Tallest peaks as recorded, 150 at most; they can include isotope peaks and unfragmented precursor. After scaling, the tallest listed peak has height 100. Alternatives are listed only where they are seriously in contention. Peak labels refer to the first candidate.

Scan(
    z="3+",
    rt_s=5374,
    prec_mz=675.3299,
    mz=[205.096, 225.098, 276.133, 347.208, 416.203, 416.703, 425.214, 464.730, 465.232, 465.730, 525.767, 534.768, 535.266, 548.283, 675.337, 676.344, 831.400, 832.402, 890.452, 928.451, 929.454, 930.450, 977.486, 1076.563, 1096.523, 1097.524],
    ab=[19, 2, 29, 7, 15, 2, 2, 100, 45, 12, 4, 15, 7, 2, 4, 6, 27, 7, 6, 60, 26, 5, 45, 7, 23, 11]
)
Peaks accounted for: {"548.283": "y4", "831.400": "y7", "416.203": "y7^2+", "928.451": "y8", "464.730": "y8^2+", "225.098": "b2", "425.214": "b4", "1096.523": "b10", "416.703": "y7^2+ 13C", "465.232": "y8^2+ 13C", "465.730": "y8^2+ 13C2", "832.402": "y7 13C", "929.454": "y8 13C", "930.450": "y8 13C2", "1097.524": "b10 13C"}
Proposed sequence: HSSIKEEEGVPPADEMIR, high, 90%
Modifications: none; Calculated monoisotopic mass: 2022.9681 Da; Precursor error: -0.1 ppm; Cleavages seen: 5 of 17; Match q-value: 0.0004; Source protein: DNA-binding stress protein (dps, Q88NJ7); Protein's organism: Pseudomonas putida; Order not shown by the fragments: H1-S2, S3-I4, K5-V10, P12-D14, E15-R18

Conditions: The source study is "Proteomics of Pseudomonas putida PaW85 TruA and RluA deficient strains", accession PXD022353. The origin of the sample is Pseudomonas putida KT2440. Sample details: strain: PaW85 (KT2440 isogenic); material: whole cells; genotype: rluA deletion; medium: M9 glucose + casamino acids; time: mid-log phase. Peptides were produced with trypsin as the protease. The experiment used LTQ Orbitrap XL as its mass spectrometer.